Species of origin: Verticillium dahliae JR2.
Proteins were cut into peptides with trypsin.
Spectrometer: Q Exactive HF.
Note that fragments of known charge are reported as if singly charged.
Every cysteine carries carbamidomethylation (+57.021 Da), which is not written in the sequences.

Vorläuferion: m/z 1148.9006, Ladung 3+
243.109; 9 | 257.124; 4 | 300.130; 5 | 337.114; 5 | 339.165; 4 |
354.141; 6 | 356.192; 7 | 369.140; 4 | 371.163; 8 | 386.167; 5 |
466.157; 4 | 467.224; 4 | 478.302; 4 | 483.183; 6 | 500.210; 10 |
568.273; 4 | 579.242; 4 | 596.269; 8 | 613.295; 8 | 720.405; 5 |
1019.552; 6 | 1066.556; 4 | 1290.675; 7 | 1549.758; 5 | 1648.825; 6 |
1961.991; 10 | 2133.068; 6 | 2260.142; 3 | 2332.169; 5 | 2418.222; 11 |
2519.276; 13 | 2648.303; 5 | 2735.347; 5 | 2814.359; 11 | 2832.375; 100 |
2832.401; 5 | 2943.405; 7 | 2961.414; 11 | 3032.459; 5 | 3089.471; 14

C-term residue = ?
Lysine [K].

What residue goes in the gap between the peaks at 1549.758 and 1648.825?
Difference 99.067, in line with valine (V) (residue mass 99.068).

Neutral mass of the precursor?
From (m/z − 1.00728) × 3 we get 3443.680 Da.

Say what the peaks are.
y4: 478.302
y6: 720.405
y9: 1019.552
y11: 1290.675
y14: 1549.758
y15: 1648.825
y18: 1961.991
y20^2+: 1066.556
y21: 2260.142
y23: 2418.222
y24: 2519.276
y25: 2648.303
y26: 2735.347
y27: 2832.401
y28: 2961.414
y29: 3032.459
y30: 3089.471
b3: 356.192
b6: 613.295
y27-H2O: 2814.359
y28-H2O: 2943.405
b3-NH3: 339.165
b5-NH3: 467.224
b6-NH3: 596.269
internal-NQ: 243.109
internal-QGA: 257.124
internal-NQG: 300.130
internal-QGAE: 386.167

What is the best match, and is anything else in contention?
INQGAEPSETSAQGIAEIVSGDRDAEVNQFLAK (confidence 0.99)